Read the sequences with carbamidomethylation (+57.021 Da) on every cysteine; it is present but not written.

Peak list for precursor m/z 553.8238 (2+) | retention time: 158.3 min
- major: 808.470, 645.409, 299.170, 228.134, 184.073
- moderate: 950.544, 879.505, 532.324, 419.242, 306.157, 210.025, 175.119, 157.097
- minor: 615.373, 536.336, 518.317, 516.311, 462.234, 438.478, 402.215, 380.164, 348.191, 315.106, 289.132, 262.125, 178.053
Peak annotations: b1 at 157.097, y1 at 175.119, b2 at 228.134, y2-NH3 at 289.132, b3 at 299.170, y2 at 306.157, internal AYL at 348.191, y3-NH3 at 402.215, y3 at 419.242, b4 at 462.234, y4 at 532.324, y5 at 645.409, y6 at 808.470, y7 at 879.505, y8 at 950.544
Proposed sequence: (carb)-LAAYLILMR [good, 90%]
PTMs: carbamylation on the N-terminus | Molecular formula: C51H87N13O12S | Bonds covered: 8 of 8 | Source protein: Apolipoprotein B-100 (LOC106571178, A0A1S3M854) | Measured neutral mass: 1105.633 Da | Order not fixed by the main ion series: none

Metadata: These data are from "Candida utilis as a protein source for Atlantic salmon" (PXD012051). Organism: Salmo salar. Digestion was done with trypsin. MS/MS acquired on Q Exactive.